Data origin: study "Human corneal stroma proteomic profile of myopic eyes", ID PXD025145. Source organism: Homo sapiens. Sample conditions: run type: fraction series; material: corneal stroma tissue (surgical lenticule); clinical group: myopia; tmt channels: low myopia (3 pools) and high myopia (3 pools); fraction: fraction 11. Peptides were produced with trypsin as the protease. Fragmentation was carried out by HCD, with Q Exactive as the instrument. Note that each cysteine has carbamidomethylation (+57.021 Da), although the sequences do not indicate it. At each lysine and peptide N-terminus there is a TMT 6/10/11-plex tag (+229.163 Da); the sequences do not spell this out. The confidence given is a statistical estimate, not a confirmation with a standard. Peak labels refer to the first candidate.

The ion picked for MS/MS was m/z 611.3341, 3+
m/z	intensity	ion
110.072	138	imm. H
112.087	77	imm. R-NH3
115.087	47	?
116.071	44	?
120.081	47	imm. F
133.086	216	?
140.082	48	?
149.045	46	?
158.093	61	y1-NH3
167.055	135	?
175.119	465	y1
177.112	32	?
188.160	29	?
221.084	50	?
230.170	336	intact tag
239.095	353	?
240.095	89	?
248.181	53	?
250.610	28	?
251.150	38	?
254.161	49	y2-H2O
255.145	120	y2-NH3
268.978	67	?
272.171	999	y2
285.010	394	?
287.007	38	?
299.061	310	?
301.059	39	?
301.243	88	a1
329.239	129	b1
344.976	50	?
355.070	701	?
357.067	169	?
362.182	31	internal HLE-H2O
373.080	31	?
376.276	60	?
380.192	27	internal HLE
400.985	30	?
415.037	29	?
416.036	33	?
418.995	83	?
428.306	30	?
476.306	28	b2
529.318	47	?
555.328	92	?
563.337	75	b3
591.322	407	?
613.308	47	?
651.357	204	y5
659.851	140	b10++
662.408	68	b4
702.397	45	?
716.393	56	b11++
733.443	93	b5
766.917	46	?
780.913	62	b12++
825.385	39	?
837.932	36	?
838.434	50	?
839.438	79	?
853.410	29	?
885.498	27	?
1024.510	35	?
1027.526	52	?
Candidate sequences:
- VFSVAITPDHLEPR, carrying a sodium ion in place of a proton (+21.982 Da) at an undetermined site: 90%
Protein: Collagen alpha-1(VI) chain (COL6A1, P12109); Position in protein: 186-199; Taxon: Homo sapiens